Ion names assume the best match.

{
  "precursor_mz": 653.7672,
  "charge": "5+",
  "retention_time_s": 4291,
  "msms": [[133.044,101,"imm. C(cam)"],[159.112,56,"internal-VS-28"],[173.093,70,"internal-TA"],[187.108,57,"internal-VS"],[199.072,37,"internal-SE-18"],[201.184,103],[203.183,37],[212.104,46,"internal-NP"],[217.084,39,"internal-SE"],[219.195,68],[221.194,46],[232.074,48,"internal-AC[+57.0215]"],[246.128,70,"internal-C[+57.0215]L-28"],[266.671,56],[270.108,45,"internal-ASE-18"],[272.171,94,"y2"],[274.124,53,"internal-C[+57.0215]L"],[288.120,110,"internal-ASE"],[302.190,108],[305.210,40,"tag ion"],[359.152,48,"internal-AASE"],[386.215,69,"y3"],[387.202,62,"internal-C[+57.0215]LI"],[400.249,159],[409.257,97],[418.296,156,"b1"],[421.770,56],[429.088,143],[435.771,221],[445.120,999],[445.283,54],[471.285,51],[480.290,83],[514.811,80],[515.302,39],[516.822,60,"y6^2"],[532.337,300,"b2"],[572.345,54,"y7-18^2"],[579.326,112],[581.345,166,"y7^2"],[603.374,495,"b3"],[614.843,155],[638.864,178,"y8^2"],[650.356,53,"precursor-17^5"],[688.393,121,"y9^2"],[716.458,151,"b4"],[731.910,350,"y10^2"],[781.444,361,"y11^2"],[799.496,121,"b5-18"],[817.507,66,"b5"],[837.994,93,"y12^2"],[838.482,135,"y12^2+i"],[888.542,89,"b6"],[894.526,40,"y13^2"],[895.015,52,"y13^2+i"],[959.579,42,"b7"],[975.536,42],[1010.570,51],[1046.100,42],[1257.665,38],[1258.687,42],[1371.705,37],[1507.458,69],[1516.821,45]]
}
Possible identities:
1. [+304.2054]-INALTAASEAAC[+57.0215]LIVSVDETIK[+304.2054]NPR | confident
Chemical formula: C127[13C]14H242N38[15N]2O45S
Explained intensity: 58%
Residues whose order the peaks leave open: S8-C12, T20-K22, P24-R25

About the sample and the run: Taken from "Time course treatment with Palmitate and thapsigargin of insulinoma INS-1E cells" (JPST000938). The sample analysed here came from Rattus rattus. Recorded for this sample: material: INS-1E insulinoma cells; strain: INS-1E. Enzyme: trypsin. MS instrument: LTQ Orbitrap Velos | fragmentation: HCD.